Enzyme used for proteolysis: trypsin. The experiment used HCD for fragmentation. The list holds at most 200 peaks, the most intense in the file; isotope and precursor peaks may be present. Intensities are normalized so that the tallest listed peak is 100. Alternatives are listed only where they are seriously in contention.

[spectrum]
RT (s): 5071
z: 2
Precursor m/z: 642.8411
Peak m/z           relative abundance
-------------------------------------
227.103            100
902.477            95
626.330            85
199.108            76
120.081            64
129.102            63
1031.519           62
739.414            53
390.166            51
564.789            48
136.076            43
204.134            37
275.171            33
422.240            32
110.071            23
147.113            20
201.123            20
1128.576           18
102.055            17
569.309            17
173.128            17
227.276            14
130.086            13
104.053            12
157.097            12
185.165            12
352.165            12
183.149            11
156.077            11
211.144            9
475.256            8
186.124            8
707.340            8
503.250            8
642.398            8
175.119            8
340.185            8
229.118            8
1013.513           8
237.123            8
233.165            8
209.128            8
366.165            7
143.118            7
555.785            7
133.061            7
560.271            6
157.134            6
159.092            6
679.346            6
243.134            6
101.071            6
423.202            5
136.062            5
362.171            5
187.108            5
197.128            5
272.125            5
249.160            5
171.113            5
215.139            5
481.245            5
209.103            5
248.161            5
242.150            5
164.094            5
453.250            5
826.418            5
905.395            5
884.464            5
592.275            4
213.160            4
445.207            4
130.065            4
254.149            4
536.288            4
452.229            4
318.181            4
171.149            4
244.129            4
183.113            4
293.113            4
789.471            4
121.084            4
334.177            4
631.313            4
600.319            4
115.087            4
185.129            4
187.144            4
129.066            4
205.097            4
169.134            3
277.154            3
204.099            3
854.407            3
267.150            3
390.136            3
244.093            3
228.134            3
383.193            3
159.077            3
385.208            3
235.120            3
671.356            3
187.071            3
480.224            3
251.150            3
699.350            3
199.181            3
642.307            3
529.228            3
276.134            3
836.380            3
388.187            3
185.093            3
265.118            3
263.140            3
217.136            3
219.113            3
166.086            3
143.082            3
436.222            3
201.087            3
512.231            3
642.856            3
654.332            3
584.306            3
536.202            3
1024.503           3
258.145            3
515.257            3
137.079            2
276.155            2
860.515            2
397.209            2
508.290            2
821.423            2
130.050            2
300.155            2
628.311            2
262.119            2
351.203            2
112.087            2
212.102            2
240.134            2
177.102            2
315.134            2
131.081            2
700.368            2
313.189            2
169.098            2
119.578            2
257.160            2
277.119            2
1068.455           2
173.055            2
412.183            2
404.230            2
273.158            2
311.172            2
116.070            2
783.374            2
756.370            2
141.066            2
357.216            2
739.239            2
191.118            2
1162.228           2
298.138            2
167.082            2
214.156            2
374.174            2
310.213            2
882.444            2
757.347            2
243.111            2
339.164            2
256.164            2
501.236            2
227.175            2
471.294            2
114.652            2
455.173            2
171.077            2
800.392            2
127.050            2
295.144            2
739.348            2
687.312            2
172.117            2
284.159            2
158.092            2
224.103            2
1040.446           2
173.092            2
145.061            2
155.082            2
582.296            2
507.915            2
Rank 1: [+43.0058]-LPEYLGFFAGK
Confidence in the match: leaning, 80%
Other possibilities: none found
Measured neutral mass: 1283.668 Da
Ion assignments:
- 101.07: AG-CO internal
- 102.06: E immonium
- 120.08: F immonium
- 121.08: F immonium M+1
- 129.07: AG internal
- 129.10: a1
- 130.09: y1-NH3
- 136.08: Y immonium
- 137.08: Y immonium M+1
- 143.12: LG-CO internal
- 147.11: y1
- 157.10: b1
- 171.11: LG internal
- 177.10: GF-CO internal
- 186.12: y2-H2O
- 187.11: y2-NH3
- 191.12: FA-CO internal
- 199.11: PE-CO internal
- 204.13: y2
- 205.10: GF internal
- 219.11: FA internal
- 227.10: PE internal
- 249.16: YL-CO internal
- 254.15: b2
- 257.16: y3-H2O
- 258.15: y3-NH3
- 265.12: EY-CO internal
- 267.15: FF-CO internal
- 275.17: y3
- 276.13: FAG internal
- 277.15: YL internal
- 293.11: EY internal
- 295.14: FF internal
- 318.18: LGF internal
- 334.18: YLG internal
- 352.17: GFF internal
- 383.19: b3
- 390.17: PEY internal
- 404.23: y4-H2O
- 422.24: y4
- 423.20: GFFA internal
- 481.25: YLGF internal
- 503.25: PEYL internal
- 555.79: y10-H2O++
- 560.27: PEYLG internal
- 564.79: y10++
- 569.31: y5
- 626.33: y6
- 707.34: PEYLGF internal
- 739.41: y7
- 902.48: y8
- 1013.51: y9-H2O
- 1031.52: y9
- 1128.58: y10